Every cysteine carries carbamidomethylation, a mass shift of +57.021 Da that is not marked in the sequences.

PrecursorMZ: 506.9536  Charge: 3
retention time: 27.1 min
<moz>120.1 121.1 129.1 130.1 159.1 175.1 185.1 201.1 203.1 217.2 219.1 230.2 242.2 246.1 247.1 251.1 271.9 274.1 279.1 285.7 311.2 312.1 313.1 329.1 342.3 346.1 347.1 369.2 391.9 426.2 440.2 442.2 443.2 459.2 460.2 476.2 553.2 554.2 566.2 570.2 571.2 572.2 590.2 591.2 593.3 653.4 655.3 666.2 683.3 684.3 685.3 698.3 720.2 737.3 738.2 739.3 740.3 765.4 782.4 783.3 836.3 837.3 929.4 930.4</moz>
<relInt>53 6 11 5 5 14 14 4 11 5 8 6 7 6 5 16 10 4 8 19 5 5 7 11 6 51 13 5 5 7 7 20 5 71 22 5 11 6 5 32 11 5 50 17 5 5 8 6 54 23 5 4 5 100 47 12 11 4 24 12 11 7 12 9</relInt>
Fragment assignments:
y6	737.3
y4	459.2
b6	683.3
immonium F	120.1
y3	346.1
y5	590.2
y6 isotope	738.2
b5	570.2
b7	782.4
b6 isotope	684.3
y4 isotope	460.2
b4	442.2
b5++	285.7
y5 isotope	591.2
y1	175.1
b8	929.4
b7 isotope	783.3
b5 isotope	571.2
b5-NH3	553.2
y7	836.3
b3	329.1
b8 isotope	930.4
y7 isotope	837.3
b6++	342.3
b4 isotope	443.2
b3-H2O	311.2
y6-NH3	720.2
y6++	369.2
b7++	391.9
b7-NH3	765.4
First choice: KEALQLVFMLGNR
Chance of being right: 0.99
Chemical formula: C68H115N19O18S | Theoretical neutral mass: 1517.8388 Da | Share of listed intensity explained: 74% | Bond coverage: 9 of 12 | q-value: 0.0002 | Protein: Integrator complex subunit 4 (IntS4, Q9W3E1) | Taxon: Drosophila melanogaster | Observed mass: 1517.839 Da | Order taken from the database: K1-A3, G11-N12

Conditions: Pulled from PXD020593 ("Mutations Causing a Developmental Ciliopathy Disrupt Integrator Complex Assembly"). The study's record names Drosophila melanogaster and Homo sapiens. Digestion: trypsin. The mass spectrometer used for acquisition was Orbitrap Fusion. Fragment tolerance: 0.5 m/z.